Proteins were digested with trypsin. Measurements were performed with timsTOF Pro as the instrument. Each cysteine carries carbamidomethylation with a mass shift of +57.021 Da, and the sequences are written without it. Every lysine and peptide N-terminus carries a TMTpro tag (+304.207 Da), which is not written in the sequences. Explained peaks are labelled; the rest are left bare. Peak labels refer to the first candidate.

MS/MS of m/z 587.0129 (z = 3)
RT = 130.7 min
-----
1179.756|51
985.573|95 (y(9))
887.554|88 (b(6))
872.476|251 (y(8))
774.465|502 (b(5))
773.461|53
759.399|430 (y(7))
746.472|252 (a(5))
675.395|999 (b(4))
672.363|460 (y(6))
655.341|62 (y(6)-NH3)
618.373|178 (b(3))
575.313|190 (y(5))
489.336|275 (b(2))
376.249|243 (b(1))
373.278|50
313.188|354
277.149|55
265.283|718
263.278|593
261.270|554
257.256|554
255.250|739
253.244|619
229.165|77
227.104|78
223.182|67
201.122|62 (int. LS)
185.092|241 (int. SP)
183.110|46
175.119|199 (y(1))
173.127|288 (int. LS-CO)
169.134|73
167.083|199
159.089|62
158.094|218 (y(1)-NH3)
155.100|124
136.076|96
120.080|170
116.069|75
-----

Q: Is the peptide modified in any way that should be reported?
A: No modifications to list.

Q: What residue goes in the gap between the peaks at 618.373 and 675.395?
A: The spacing of 57.022 matches glycine (G), whose residue mass is 57.021.

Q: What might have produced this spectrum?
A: ALEGVILSPSLEAR (0.99)

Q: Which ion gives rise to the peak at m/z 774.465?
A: Peak m/z 774.465 -> b(5): the first 5 residues (ALEGV), charge 1+.